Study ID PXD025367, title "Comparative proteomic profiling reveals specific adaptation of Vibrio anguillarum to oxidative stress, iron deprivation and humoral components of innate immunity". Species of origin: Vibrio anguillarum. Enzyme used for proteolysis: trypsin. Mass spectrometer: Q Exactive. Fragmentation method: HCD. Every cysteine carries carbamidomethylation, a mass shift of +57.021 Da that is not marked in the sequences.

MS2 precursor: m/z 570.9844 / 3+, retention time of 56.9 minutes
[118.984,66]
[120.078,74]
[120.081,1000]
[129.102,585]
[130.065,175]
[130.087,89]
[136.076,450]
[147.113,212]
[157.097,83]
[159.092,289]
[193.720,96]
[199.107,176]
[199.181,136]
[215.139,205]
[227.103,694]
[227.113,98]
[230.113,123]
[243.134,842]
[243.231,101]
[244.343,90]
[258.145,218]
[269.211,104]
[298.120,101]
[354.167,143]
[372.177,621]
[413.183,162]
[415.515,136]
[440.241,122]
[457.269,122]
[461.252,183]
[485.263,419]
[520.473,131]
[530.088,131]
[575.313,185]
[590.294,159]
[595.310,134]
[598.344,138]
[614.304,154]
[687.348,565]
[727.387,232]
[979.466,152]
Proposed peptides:
#1 IEELIELLAPEWQK (prob. 99%)
Formula: C80H127N17O24
Calculated monoisotopic mass: 1709.9240 Da
Error: +4.3 ppm
Bonds covered: 9 of 13
Protein: DUF1040 family protein (DYL72_07795, A0A1Q1JE55)
Taxon: Vibrio anguillarum
Residues the ladder does not order: I1-E2, L7-A9, W12-Q13
Peak annotations: 147.113 -> y1 +K | 461.252 -> y3 +WQ | 590.294 -> y4 +E | 687.348 -> y5 +P | 243.134 -> b2 +IE | 372.177 -> b3 +E | 485.263 -> b4 +L | 598.344 -> b5 +I | 727.387 -> b6 +E | 129.102 -> y1-H2O | 130.087 -> y1-NH3 | 258.145 -> y2-NH3 | 354.167 -> b3-H2O | 215.139 -> a2 | 457.269 -> a4 | 199.107 -> internal PE-CO | 227.103 -> internal PE | 413.183 -> internal PEW | 159.092 -> imm W